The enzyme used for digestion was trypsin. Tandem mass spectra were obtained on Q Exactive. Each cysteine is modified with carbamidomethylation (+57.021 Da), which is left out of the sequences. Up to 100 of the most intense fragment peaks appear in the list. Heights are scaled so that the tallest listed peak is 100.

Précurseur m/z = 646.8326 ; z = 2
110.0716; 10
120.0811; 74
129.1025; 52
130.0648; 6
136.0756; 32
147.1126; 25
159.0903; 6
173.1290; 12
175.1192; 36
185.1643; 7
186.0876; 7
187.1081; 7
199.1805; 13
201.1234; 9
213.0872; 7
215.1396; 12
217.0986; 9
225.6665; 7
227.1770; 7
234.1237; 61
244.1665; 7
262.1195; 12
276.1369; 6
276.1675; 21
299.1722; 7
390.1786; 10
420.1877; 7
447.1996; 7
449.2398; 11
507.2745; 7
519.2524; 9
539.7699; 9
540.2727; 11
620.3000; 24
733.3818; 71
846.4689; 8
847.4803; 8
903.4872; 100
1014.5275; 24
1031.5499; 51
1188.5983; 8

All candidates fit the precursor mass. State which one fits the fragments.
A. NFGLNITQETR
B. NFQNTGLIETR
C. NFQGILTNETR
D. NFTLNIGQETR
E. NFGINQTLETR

Choice C (NFQGILTNETR). b and y ions with a match: 4 for A, 6 for B, 11 for C, 4 for D and 4 for E.

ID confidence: high
Peaks accounted for:
ion	m/z
imm(F)	120.0811
y(1)	175.1192
int. QG	186.0876
int. IL-CO	199.1805
int. LT	215.1396
int. IL	227.1770
a(2)	234.1237
b(2)	262.1195
int. FQ	276.1369
y(2)	276.1675
int. QGI	299.1722
b(3)	390.1786
b(4)	447.1996
y(9)-H2O^2	507.2745
y(4)	519.2524
y(5)	620.3000
y(6)	733.3818
y(7)	846.4689
y(8)	903.4872
y(9)-NH3	1014.5275
y(9)	1031.5499